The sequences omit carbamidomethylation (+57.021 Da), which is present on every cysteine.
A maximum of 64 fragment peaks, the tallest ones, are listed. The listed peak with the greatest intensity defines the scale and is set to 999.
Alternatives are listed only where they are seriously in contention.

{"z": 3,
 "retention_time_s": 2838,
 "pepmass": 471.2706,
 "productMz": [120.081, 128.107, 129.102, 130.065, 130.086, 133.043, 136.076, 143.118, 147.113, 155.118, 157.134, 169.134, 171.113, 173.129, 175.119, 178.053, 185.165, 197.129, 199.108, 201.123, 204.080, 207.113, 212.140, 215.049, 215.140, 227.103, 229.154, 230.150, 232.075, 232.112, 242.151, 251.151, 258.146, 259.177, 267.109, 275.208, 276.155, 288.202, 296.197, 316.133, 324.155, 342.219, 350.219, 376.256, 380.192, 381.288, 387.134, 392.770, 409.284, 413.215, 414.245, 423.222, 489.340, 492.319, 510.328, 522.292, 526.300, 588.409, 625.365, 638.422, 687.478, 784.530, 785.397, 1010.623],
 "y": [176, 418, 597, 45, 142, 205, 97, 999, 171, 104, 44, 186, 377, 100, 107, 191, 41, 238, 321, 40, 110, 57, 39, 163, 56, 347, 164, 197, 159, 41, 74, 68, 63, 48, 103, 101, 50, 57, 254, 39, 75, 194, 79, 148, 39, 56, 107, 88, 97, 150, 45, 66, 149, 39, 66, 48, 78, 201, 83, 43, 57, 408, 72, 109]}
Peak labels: 129.10 y1-H2O, 130.09 y1-NH3, 133.04 Imm-C(cam), 143.12 a2, 147.11 y1, 171.11 b2, 242.15 b3, 275.21 y2, 296.20 int(PVV), 324.16 int(PEP), 376.26 y3, 387.13 int(CPE), 392.77 y7++, 409.28 int(PVVL), 423.22 int(PEPV), 489.34 y4, 510.33 int(PVVLT), 522.29 int(PEPVV), 588.41 y5, 638.42 int(PVVLTK), 687.48 y6, 784.53 y7, 1010.62 y9
Suggested sequence: GLACPEPVVLTKK
Confidence in the match: 99%
Mods: only the fixed ones | Monoisotopic mass: 1410.7905 Da | Explained intensity: 49% | Bond coverage: 10 of 12 | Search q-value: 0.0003 | Taxon: Treponema denticola | Order not fixed by the main ion series: G1-L2, P5-E6

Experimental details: The sample analysed here came from Treponema denticola ATCC 35405. Label-free proteomics of Treponema denticola outer membrane vesicles and cellular fractions to localise outer membrane proteins and lipoproteins. Whole cell samples are compared with other fractions across replicates. Conditions of this sample: strain: ATCC 35405. Digestion: trypsin. The instrument was Q Exactive, and the fragmentation method was HCD.